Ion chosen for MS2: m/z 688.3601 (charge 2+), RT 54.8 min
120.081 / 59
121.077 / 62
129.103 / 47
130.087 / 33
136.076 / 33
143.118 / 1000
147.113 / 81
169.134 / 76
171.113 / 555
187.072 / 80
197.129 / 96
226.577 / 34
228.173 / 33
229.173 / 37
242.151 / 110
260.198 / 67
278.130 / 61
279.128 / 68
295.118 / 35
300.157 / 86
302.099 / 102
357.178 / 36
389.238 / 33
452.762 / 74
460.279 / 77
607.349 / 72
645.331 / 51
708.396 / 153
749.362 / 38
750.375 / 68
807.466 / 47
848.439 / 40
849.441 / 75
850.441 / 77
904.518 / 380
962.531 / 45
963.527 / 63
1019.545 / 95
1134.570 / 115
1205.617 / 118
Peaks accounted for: y1 147.113, y2 260.198, y3 389.238, y4 460.279, y5 607.349, y6 708.396, y7 807.466, y8 904.518, y8++ 452.762, y9 1019.545, y10 1134.570, y11 1205.617, b2 171.113, b3 242.151, b4 357.178, y1-H2O 129.103, y1-NH3 130.087, a2 143.118, int PV-CO 169.134, int AD 187.072, int PV 197.129, int LAD 300.157, int ADD 302.099, int PVTFAE 645.331, imm(F) 120.081
Suggested sequence: GLADDPVTFAELK, 0.99
Modifications: none
Theoretical neutral mass: 1374.7031 Da
Intensity explained: 83%
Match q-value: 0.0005
Protein match: Chlorophyll a-b binding protein 3, chloroplastic (LHCB3, Q9S7M0)
Taxon: Arabidopsis thaliana
Precursor neutral mass: 1374.706 Da
Peptide ends: one end was not made by the enzyme
Order not fixed by the main ion series: G1-L2

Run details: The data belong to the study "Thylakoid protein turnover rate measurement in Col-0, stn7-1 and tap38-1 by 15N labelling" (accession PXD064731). The sample is from Arabidopsis thaliana. Thylakoid proteins reduced (TCEP), alkylated (iodoacetamide), trypsin in-solution digest, C18 desalting; nano-LC (Ultimate 3000, PepMap C18) on Orbitrap Exploris 240 with a long acetonitrile gradient; 15N metabolic labelling for turnover. Peptides were generated by digestion with trypsin. Spectra from Orbitrap Exploris 240, fragmentation method HCD.